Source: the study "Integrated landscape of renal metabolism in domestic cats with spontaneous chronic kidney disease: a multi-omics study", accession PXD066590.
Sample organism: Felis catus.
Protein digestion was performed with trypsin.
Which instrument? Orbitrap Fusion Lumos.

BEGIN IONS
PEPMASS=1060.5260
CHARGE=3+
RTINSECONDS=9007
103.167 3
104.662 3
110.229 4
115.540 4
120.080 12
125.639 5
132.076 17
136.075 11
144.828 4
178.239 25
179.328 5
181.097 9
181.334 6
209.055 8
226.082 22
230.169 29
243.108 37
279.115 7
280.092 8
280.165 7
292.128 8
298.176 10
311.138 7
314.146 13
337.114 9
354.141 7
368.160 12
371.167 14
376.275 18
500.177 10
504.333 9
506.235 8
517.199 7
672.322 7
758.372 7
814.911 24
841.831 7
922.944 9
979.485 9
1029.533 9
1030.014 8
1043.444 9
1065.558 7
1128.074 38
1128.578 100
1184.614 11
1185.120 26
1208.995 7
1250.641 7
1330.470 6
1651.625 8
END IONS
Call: NQAGYFMLPTVITDIK[+229.1629]DESC[+57.0215]C[+57.0215]MK[+229.1629], 99%
Chemical formula: C132[13C]8H225N31[15N]2O42S4 | Calculated monoisotopic mass: 3178.5577 Da | Cleavages seen: 11 of 22 | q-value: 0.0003 | Species: Felis catus | Observed mass: 3178.556 Da
Peaks accounted for: 376.275 [y1] | 1043.444 [y6] | 758.372 [y8++] | 814.911 [y9++] | 922.944 [y11++] | 979.485 [y12++] | 1128.074 [y15++] | 1184.614 [y16++] | 243.108 [b2] | 314.146 [b3] | 371.167 [b4] | 226.082 [b2-NH3] | 354.141 [b4-NH3] | 517.199 [b5-NH3] | 280.165 [int PTV-H2O] | 292.128 [int AGY] | 298.176 [int PTV] | 368.160 [int GYF] | 120.080 [imm F] | 136.075 [imm Y] | 230.169 [whole tag] | 1128.578 [y15++ isotope] | 1185.120 [y16++ isotope]